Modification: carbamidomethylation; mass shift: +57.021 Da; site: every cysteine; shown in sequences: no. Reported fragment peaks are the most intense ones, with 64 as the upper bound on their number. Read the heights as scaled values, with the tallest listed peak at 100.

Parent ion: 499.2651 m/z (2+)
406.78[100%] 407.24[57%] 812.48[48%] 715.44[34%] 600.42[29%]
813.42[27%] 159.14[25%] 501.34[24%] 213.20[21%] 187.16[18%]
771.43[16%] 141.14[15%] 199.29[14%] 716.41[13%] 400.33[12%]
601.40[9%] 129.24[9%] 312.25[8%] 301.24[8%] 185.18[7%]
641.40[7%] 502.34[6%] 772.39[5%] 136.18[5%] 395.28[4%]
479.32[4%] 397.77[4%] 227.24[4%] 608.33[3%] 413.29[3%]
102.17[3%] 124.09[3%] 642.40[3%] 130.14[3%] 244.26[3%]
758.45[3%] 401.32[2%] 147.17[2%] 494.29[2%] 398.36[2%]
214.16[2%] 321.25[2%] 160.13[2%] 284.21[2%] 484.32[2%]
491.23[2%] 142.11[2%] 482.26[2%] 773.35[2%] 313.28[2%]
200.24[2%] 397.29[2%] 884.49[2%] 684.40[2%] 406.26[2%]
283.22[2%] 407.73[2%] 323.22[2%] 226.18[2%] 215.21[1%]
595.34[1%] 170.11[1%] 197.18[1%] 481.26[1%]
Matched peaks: 147.17 = y1; 479.32 = y5; 608.33 = y6; 771.43 = y7; 227.24 = b2; 129.24 = y1-H2O; 501.34 = b4-H2O; 199.29 = a2; 136.18 = imm(Y); 502.34 = b4-H2O isotope; 772.39 = y7 isotope
Plausible peptides:
#1 LIYEGTSSK, probability 90%
Modifications: none
Chemical formula: C44H72N10O16
Monoisotopic mass: 996.5128 Da
Precursor mass error: +2.9 ppm
Intensity explained: 15%
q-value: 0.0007
Protein's organism: Nitrosopumilus maritimus
Neutral mass: 996.516 Da
Stretches of unproven order: G5-S8

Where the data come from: The biological material was derived from Nitrosopumilus maritimus SCM1. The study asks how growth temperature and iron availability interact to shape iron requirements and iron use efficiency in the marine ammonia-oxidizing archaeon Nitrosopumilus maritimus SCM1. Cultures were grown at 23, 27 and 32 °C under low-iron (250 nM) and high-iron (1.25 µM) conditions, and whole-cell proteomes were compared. Conditions of this sample: strain: SCM1; material: whole cells; medium: trace metal clean medium with 1 mM ammonia. Digestion of the proteins employed trypsin. Spectra were acquired on Orbitrap Fusion. Fragment m/z values are accurate only to about 0.5.